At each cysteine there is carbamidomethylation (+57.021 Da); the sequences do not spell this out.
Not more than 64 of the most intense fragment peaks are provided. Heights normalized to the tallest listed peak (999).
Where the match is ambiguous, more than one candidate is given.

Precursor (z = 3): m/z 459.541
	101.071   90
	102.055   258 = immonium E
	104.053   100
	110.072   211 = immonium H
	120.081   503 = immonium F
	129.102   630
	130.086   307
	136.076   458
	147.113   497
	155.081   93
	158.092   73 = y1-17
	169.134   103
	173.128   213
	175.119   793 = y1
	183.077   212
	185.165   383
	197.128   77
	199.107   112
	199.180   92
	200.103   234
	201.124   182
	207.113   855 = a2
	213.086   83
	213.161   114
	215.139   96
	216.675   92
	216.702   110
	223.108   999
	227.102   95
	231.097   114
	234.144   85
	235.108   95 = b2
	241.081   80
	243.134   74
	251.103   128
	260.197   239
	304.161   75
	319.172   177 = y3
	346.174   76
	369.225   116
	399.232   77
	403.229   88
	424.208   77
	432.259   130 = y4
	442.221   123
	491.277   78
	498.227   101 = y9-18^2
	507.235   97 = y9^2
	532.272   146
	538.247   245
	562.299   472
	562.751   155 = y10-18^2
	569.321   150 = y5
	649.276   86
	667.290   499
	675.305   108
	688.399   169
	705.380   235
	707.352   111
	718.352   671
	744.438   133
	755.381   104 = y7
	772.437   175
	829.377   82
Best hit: SFEEEGEHLGSR, 0.99
Modifications: none
Backbone bonds with an ion: 7 of 11
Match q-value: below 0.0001
Species: Homo sapiens

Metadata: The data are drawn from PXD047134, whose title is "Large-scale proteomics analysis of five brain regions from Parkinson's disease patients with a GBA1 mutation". This sample is of Homo sapiens origin. Sample conditions: material: brain tissue; clinical group: control. Enzyme used for proteolysis: trypsin. Which instrument and fragmentation? Q Exactive HF and HCD.